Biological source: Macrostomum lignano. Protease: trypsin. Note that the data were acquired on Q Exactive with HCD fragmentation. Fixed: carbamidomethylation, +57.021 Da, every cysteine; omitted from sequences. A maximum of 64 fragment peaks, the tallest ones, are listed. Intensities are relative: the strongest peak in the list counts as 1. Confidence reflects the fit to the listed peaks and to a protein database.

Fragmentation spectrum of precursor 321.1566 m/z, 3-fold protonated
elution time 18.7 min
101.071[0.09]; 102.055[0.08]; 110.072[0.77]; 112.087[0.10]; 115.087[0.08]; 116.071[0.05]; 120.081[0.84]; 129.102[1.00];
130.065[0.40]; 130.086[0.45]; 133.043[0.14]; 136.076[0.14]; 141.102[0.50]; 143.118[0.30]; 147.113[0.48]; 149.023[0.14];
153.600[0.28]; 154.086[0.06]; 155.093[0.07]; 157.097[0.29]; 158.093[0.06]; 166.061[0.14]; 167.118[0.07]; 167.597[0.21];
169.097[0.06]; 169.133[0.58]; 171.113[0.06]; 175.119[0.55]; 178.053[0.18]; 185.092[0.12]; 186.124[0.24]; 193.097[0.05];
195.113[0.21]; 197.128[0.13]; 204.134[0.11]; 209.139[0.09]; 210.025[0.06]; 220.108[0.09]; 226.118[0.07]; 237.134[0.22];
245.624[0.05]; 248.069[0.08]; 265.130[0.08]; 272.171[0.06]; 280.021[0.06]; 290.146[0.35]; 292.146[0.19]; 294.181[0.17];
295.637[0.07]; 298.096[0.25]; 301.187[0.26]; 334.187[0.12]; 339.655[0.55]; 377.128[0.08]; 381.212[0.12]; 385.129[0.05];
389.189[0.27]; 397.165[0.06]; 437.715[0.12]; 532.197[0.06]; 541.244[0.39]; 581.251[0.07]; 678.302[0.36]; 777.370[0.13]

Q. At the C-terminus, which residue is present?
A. Lysine (K).

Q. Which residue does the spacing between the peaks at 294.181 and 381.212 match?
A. Observed difference: 87.031. Matching residue: serine (S). Residue mass: 87.032.

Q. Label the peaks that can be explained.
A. H immonium (110.072) | F immonium (120.081) | y1-18 (129.102) | y1-17 (130.086) | C(cam) immonium (133.043) | y1 (147.113) | a2 (157.097) | b2 (185.092) | y7^3 (292.146) | y2 (294.181) | internal-PVH (334.187) | y5^2 (339.655) | y3 (381.212) | internal-HCS (385.129) | y6^2 (389.189) | internal-VHC (397.165) | y7^2 (437.715) | internal-HCSF (532.197) | y4 (541.244) | b5 (581.251) | y5 (678.302) | y6 (777.370)

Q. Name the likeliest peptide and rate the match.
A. SPVHCSFK (99%)